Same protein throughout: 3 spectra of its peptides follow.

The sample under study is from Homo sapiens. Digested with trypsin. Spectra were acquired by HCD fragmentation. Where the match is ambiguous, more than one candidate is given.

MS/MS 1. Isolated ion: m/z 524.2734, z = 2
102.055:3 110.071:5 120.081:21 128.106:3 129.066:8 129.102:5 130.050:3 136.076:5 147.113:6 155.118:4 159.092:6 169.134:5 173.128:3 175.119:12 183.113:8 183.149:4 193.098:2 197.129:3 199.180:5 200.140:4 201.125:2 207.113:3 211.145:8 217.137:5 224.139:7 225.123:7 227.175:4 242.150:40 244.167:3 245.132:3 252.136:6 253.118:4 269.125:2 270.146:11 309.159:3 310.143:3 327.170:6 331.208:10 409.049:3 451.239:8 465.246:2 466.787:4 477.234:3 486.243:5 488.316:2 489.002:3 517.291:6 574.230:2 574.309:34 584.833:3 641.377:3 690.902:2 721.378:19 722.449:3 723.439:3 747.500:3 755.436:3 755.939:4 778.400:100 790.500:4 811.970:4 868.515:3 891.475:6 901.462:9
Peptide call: (+42.01)-NLGFGWGVR, probability 0.99
Labelled peaks:
y7	778.400
a2	242.150
y5	574.309
Imm-F	120.081
y6	721.378
y1	175.119
b2	270.146
y3	331.208
a1	129.066
y8	891.475
Imm-W	159.092
b3	327.170
b2-H2O	252.136
y4	517.291
b2-NH3	253.118
b3-NH3	310.143
b3-H2O	309.159

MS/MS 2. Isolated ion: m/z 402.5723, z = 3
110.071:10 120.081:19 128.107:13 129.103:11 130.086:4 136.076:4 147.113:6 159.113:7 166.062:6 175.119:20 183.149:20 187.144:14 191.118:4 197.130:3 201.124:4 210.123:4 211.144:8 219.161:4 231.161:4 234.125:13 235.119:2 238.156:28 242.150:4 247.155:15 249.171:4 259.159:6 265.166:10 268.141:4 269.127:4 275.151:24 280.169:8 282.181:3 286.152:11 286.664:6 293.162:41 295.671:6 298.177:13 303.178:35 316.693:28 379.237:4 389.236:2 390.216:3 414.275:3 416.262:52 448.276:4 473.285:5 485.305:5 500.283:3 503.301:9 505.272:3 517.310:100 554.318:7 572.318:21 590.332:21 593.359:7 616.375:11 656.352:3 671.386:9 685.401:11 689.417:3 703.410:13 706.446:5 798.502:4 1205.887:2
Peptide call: (+42.01)-LHPISVTLQR, probability 0.99
Labelled peaks:
y4	517.310
y3	416.262
b2	293.162
y2	303.178
b2-H2O	275.151
b5-H2O	572.318
b5	590.332
y1	175.119
PI-CO internal	183.149
y6	703.410
a1	128.107
PIS internal	298.177
y2-NH3	286.152
y6-H2O	685.401
y5	616.375
Imm-H	110.071
a2	265.166
b6-H2O	671.386
b4	503.301
PIS-H2O internal	280.169
PI internal	211.144
b5++	295.671
y4++	259.159
b5-H2O++	286.664
IS internal	201.124
y8-H2O++	448.276
LQ internal	242.150
y4-NH3	500.283
b3	390.216
HP internal	235.119

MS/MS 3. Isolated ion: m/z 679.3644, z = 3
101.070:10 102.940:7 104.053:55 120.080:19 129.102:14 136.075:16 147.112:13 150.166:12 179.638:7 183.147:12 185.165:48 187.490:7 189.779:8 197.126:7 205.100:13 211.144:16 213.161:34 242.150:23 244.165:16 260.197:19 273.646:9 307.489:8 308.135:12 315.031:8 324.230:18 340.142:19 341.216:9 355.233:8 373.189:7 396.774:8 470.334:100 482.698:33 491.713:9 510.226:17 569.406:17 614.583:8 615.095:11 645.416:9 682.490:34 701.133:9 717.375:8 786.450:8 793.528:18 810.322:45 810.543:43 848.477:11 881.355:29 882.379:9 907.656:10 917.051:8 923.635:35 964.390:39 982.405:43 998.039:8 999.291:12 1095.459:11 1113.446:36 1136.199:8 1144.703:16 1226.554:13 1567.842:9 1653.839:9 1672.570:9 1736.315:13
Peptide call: (+42.01)-HQAQGDMATMLQLVPLLK, probability 0.99
Labelled peaks:
y4	470.334
Imm-M	104.053
LV-CO internal	185.165
b7	810.322
y7	810.543
b9	982.405
b9-H2O	964.390
b10	1113.446
y8	923.635
y6	682.490
LV internal	213.161
b9-H2O++	482.698
b8	881.355
LQ internal	242.150
y2	260.197
b6++	340.142
y7-NH3	793.528
PLL internal	324.230
y5	569.406
PL internal	211.144
y1-H2O	129.102
y1	147.112
b11	1226.554
b2	308.135
PL-CO internal	183.147
Imm-Q	101.070
QLV internal	341.216
b9++	491.713
LQL internal	355.233
MLQ internal	373.189

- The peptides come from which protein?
  Cholesterol side-chain cleavage enzyme, mitochondrial (CYP11A1, P05108).

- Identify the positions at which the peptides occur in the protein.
  HQAQGDMATMLQLVPLLK (361-378), LHPISVTLQR (387-396), NLGFGWGVR (452-460).

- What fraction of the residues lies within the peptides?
  37 of 521 residues (7%).